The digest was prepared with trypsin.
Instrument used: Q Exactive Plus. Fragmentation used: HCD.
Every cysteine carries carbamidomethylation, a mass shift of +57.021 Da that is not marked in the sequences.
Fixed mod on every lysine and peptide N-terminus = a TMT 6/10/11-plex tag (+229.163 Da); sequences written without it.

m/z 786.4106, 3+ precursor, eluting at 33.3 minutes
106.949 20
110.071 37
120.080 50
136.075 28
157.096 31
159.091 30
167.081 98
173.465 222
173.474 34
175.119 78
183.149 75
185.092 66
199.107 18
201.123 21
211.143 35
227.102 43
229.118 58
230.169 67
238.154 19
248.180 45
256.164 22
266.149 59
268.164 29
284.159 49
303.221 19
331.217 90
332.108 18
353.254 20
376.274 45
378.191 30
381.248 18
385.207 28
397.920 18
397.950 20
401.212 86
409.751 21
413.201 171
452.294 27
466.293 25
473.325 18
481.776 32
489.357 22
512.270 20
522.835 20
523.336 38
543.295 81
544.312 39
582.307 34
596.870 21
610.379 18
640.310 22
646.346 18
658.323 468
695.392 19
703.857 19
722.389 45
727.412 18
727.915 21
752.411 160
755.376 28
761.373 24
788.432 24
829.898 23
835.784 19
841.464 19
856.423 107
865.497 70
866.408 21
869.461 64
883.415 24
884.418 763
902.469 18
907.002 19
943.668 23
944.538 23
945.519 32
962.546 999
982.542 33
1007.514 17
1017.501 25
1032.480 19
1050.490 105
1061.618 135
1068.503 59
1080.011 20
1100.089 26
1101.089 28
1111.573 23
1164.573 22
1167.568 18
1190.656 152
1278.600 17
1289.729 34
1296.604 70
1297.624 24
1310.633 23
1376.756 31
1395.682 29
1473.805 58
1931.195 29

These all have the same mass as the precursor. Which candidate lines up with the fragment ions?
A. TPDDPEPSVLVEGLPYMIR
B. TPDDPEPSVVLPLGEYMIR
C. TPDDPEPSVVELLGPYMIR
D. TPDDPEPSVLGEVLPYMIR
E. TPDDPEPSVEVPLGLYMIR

E, peptide TPDDPEPSVEVPLGLYMIR.

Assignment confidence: 99%
Fragment matches: 962.546: y8, 884.418: b6, 658.323: b4, 413.201: internal EPSV, 752.411: y6, 1190.656: y10, 1061.618: y9, 856.423: a6, 1050.490: b8-18, 167.081: internal PS-18, 331.217: b1, 543.295: b3, 175.119: y1, 183.149: internal PL-28, 865.497: y7, 1296.604: b10, 230.169: cleaved tag, 185.092: internal PS, 266.149: internal PSV-18, 1068.503: b8, 1473.805: y13, 229.118: internal VE, 284.159: internal PSV, 227.102: internal PE, 544.312: internal PLGLY, 211.143: internal PL, 582.307: y4, 1289.729: y11, 945.519: y8-17, 481.776: y8^2, 1376.756: y12, 157.096: internal PS-28, 268.164: internal PLG, 1395.682: b11, 755.376: b5, 136.075: Y immonium, 640.310: b4-18, 866.408: b6-18, 201.123: internal VE-28, 512.270: internal PSVEV, 695.392: y5, 303.221: a1, 381.248: internal PLGL, 199.107: internal PE-28, 1167.568: b9, 1278.600: b10-18